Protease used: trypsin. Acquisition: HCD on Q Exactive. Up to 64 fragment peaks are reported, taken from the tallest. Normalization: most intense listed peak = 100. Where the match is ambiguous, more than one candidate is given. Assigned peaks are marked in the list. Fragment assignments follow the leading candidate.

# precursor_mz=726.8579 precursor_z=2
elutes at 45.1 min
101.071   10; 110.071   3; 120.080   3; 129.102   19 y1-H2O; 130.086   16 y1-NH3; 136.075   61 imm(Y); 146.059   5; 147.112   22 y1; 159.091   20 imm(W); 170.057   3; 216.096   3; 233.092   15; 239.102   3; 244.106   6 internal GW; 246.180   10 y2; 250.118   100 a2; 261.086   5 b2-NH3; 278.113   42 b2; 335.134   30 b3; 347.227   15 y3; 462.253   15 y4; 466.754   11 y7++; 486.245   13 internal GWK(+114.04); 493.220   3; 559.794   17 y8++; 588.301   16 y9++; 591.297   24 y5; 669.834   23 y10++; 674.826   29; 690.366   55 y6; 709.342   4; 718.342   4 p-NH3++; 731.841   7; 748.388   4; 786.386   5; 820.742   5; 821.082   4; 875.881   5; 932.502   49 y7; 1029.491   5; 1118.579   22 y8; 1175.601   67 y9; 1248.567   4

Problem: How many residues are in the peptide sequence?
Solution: 11 residues.

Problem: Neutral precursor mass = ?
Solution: 1451.701 Da, i.e. (m/z − 1.00728) × 2.

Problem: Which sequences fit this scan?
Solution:
1) NYGWK(+114.04)VEDTVK (prob. 99%)

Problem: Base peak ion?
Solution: The annotation at m/z 250.118 is a2, which stands for the first 2 residues (NY), charge 1+, minus CO.

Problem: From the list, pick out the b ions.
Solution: b2 and b3.

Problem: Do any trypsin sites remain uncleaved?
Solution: No missed cleavages.

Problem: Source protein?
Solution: Thioredoxin reductase 1, cytoplasmic (Txnrd1, Q9JMH6), residues 199 to 209.